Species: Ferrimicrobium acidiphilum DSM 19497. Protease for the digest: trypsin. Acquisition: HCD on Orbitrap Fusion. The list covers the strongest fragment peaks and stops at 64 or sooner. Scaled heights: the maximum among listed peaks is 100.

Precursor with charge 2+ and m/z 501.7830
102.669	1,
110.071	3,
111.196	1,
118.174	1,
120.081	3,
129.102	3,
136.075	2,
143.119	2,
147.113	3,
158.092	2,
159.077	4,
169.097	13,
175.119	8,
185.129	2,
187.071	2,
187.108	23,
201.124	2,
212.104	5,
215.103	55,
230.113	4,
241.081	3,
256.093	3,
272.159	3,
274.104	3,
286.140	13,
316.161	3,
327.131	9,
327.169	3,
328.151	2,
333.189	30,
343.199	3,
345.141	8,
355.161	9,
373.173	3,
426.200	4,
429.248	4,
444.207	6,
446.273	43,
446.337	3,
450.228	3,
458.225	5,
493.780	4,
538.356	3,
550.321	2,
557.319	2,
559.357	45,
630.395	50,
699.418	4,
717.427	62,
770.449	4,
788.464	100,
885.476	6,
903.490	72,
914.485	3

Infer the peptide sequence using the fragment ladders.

Neutral mass 1001.551 Da (precursor m/z 501.7830, 2+).

y ions in order from the C-terminus, measured from water plus a proton (19.018):
y1 175.119: +156.101 = R
y3 333.189: +158.070 = a gap that could be A + S, or G + T
y4 446.273: +113.084 = L/I
y5 559.357: +113.084 = L/I
y6 630.395: +71.038 = A
y7 717.427: +87.032 = S
y8 788.464: +71.037 = A
y9 903.490: +115.026 = D
Interval from the last y ion to the full peptide (MH+): 99.07 = V

From the N-terminus, the b series, with one proton (1.007) as its origin:
b2 215.103: +214.096 = a gap that could be D + V
b3 286.140: +71.037 = A
b4 373.173: +87.033 = S
b5 444.207: +71.034 = A

From these steps alone: VDASALL<158.070>R. Read L as L or I.

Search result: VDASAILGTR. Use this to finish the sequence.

GT accounts for the 158.070 gap (calc. 158.069).
The whole peptide comes to 1001.551 Da, against 1001.551 measured.

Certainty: 99%
Explained peaks: 158.092 (y1-NH3), 159.077 (internal AS), 175.119 (y1), 185.129 (internal AI), 187.071 (internal DA), 187.108 (a2), 212.104 (internal ASA-H2O), 215.103 (b2), 230.113 (internal ASA), 256.093 (internal DAS-H2O), 272.159 (internal SAI), 274.104 (internal DAS), 286.140 (b3), 316.161 (y3-NH3), 333.189 (y3), 343.199 (internal ASAI), 345.141 (internal DASA), 355.161 (b4-H2O), 373.173 (b4), 426.200 (b5-H2O), 429.248 (y4-NH3), 444.207 (b5), 446.273 (y4), 559.357 (y5), 630.395 (y6), 699.418 (y7-H2O), 717.427 (y7), 770.449 (y8-H2O), 788.464 (y8), 885.476 (y9-H2O), 903.490 (y9)